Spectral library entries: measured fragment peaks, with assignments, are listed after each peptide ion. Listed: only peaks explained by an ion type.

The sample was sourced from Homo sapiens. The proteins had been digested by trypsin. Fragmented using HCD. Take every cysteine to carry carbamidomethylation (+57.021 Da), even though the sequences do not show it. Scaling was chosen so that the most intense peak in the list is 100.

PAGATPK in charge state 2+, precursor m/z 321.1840
Mz 70.0660 Int 100 "imm. P"
Mz 244.1665 Int 26 "y2"
Mz 141.1026 Int 17 "a2"
Mz 544.3110 Int 16 "y6"
Mz 129.1029 Int 15 "y1-H2O"
Mz 84.0816 Int 14 "imm. K-NH3"
Mz 147.1131 Int 13 "y1"
Mz 130.0870 Int 11 "y1-NH3"
Mz 312.1791 Int 10 "precursor-H2O(2+)"
Mz 473.2727 Int 8 "y5"
Mz 169.0978 Int 8 "b2"
Mz 74.0609 Int 5 "imm. T"
Mz 226.1562 Int 5 "y2-H2O"
Mz 526.2994 Int 4 "y6-H2O"
Mz 380.1946 Int 4 "b5-H2O"
Mz 297.1571 Int 3 "b4"
Mz 398.2032 Int 2 "b5"
Mz 345.2145 Int 2 "y3"
Mz 455.2642 Int 2 "y5-H2O"
Mz 226.1198 Int 2 "b3"
Mz 269.1615 Int 1 "a4"
Mz 200.1037 Int 1 "int(AGA)"
Reliability: very high

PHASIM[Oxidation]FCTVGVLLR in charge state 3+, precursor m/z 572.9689
Mz 557.3785 Int 100 "y5"
Mz 120.0814 Int 87 "imm. F"
Mz 757.4946 Int 52 "y7"
Mz 656.4459 Int 40 "y6"
Mz 653.3107 Int 33 "b6"
Mz 175.1195 Int 30 "y1"
Mz 327.1583 Int 26 "b6(2+)"
Mz 201.1238 Int 25 "int(SI)"
Mz 506.2742 Int 23 "b5"
Mz 800.3801 Int 19 "b7"
Mz 235.1204 Int 18 "b2"
Mz 133.0437 Int 14 "imm. C(cam)"
Mz 488.2643 Int 14 "b5-H2O"
Mz 917.5317 Int 13 "y8"
Mz 173.1293 Int 12 "int(SI-CO)"
Mz 401.2879 Int 12 "y3"
Mz 500.3586 Int 9 "y4"
Mz 589.3077 Int 9 "b6-CH4SO"
Mz 1064.5922 Int 8 "y9"
Mz 393.1892 Int 8 "b4"
Mz 185.1656 Int 7 "int(VL-CO)"
Mz 635.3062 Int 6 "b6-H2O"
Mz 1043.4348 Int 6 "b9-H2O"
Mz 288.2030 Int 6 "y2"
Mz 306.1582 Int 6 "b3"
Mz 258.1450 Int 5 "int(TVG)"
Mz 270.1814 Int 5 "int(GVL)"
Mz 400.6924 Int 5 "b7(2+)"
Mz 384.2619 Int 5 "y3-NH3"
Mz 213.1599 Int 4 "int(VL)"
Mz 375.1788 Int 4 "b4-H2O"
Mz 183.1126 Int 4 "int(SI-H2O)"
Mz 158.0925 Int 4 "y1-NH3"
Mz 772.3826 Int 4 "a7"
Reliability: very high

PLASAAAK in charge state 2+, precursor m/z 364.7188
Mz 84.0816 Int 100 "imm. K-NH3"
Mz 70.0660 Int 61 "imm. P"
Mz 129.1028 Int 36 "y1-H2O"
Mz 183.1499 Int 24 "a2"
Mz 86.0973 Int 22 "imm. L/I"
Mz 147.1134 Int 19 "y1"
Mz 518.2947 Int 14 "y6"
Mz 130.0870 Int 13 "y1-NH3"
Mz 282.1826 Int 13 "b3"
Mz 218.1508 Int 11 "y2"
Mz 211.1454 Int 7 "b2"
Mz 631.3788 Int 7 "y7"
Mz 301.1527 Int 5 "int(ASAA)"
Mz 101.1082 Int 4 "imm. K"
Mz 447.2574 Int 3 "y5"
Mz 230.1143 Int 3 "int(ASA)"
Mz 289.1877 Int 3 "y3"
Mz 200.1402 Int 3 "y2-H2O"
Mz 212.1031 Int 3 "int(ASA-H2O)"
Mz 360.2264 Int 2 "y4"
Reliability: very high